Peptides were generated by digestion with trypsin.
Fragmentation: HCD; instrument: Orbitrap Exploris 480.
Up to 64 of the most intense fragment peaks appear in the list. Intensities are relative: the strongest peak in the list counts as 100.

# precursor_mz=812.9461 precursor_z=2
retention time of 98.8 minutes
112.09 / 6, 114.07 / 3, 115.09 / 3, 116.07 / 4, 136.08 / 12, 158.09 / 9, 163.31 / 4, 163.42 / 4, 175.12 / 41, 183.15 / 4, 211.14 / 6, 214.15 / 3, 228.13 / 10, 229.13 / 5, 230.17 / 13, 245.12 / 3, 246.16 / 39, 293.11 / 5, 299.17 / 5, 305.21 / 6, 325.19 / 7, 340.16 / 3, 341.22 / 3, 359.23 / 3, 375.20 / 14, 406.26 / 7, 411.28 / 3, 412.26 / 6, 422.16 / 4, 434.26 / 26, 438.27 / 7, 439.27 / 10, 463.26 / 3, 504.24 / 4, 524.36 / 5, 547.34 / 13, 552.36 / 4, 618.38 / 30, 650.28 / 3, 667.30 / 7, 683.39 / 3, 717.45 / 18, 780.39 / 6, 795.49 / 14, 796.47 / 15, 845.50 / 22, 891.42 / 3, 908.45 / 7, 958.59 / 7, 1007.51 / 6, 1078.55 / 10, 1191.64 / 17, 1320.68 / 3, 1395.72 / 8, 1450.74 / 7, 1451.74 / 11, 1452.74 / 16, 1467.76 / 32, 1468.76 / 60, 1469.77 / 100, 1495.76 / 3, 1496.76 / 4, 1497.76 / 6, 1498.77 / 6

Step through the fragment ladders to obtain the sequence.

The precursor's neutral mass is 1623.878 Da, given m/z 812.9461 and charge 2+.

The y ladder begins at 19.018 (water plus a proton) and is read from the C-terminus:
y1 175.12: +156.10 = R
y2 246.16: +71.04 = A
y3 375.20: +129.04 = E
y4 504.24: +129.04 = E
y5 667.30: +163.06 = Y
y6 780.39: +113.09 = L/I
y7 908.45: +128.06 = Q
y8 1007.51: +99.06 = V
y9 1078.55: +71.04 = A
y10 1191.64: +113.09 = L/I
From the final y ion to the whole peptide (MH+): 433.24 = E with the terminal +304.21

b ions in order from the N-terminus, measured from a proton (1.007):
b1 434.26: +433.25 = E with the terminal +304.21
b2 547.34: +113.08 = L/I
b3 618.38: +71.04 = A
b4 717.45: +99.07 = V
b5 845.50: +128.05 = Q
b6 958.59: +113.09 = L/I

Spectrum assigned to [+304.2071]-ELAVQIYEEAR (calc. 1623.879 Da). The ladders do not distinguish L from I.

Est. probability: 0.99
Peak labels:
175.12: y1
246.16: y2
618.38: b3
434.26: b1
845.50: b5
717.45: b4
1191.64: y10
375.20: y3
547.34: b2
136.08: immonium Y
1078.55: y9
228.13: VQ internal
158.09: y1-NH3
667.30: y5
958.59: b6
406.26: a1
908.45: y7
1007.51: y8
305.21: tag ion
780.39: y6
112.09: immonium R-NH3
412.26: LAVQ internal
293.11: YE internal
299.17: AVQ internal
229.13: y2-NH3
422.16: YEE internal
504.24: y4
650.28: y5-NH3
891.42: y7-NH3
341.22: VQI internal